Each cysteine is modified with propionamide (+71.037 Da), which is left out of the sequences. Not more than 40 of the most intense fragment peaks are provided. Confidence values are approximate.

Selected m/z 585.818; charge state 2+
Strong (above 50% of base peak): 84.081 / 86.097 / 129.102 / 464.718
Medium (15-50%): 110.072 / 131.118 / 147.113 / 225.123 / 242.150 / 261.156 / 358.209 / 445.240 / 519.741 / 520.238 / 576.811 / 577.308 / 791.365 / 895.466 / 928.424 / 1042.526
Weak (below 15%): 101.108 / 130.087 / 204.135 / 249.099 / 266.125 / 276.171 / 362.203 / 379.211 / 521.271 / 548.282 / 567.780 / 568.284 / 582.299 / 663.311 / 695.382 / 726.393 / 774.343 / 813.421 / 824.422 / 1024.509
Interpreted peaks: y1 (147.11) | y2 (261.16) | y3 (358.21) | y4 (445.24) | y5 (582.30) | y6 (695.38) | y7 (824.42) | y8 (895.47) | y9 (1042.53) | b2 (276.17) | b6 (726.39) | b7 (813.42) | b9 (1024.51) | y1-H2O (129.10) | y1-NH3 (130.09) | a1 (101.11) | p-H2O++ (576.81) | p-NH3++ (577.31) | imm. K-NH3 (84.08) | imm. L/I (86.10) | imm. H (110.07)
Match: KFAELHSPNK - 0.99
Molecular formula: C53H83N15O15 | Theoretical neutral mass: 1169.6193 Da | Matched intensity: 61% | Cleavages seen: 9 of 9 | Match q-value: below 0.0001 | Measured neutral mass: 1169.621 Da

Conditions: Material from Bos taurus was analysed. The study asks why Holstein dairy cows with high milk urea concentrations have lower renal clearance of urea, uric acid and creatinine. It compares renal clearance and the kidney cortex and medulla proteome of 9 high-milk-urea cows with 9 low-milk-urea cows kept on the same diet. The sample: strain: German Holstein; material: kidney cortex and medulla; medium: total mixed ration, 15% crude protein. Digestion enzyme: trypsin. Data acquired on Q Exactive HF.